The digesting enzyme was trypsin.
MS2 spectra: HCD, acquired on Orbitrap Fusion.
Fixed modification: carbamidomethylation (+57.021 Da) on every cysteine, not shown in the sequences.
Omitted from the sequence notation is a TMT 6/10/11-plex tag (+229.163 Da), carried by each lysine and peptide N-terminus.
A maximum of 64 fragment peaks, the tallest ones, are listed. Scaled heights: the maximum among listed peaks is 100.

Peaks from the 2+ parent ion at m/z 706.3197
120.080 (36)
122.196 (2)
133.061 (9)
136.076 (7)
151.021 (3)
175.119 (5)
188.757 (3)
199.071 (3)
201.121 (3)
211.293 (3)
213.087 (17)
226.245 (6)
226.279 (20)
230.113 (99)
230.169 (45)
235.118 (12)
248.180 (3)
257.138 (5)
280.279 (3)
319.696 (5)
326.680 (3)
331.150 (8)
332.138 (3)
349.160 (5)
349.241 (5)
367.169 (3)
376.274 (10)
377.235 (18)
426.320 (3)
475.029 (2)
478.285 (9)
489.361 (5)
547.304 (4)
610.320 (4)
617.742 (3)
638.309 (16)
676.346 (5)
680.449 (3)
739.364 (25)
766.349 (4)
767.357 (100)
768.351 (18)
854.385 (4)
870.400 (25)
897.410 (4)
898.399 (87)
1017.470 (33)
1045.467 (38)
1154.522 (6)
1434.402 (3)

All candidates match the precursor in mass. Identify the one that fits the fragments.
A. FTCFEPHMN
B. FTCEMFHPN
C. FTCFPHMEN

Answer: B

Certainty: almost certain, 99%
Assignments:
767.357,b4
230.113,y2
898.399,b5
230.169,intact tag
1045.467,b6
120.080,imm. F
1017.470,a6
739.364,a4
870.400,a5
377.235,b1
213.087,y2-NH3
638.309,b3
235.118,internal HP
133.061,y1
478.285,b2
349.241,a1
349.160,y3-H2O
610.320,a3
367.169,y3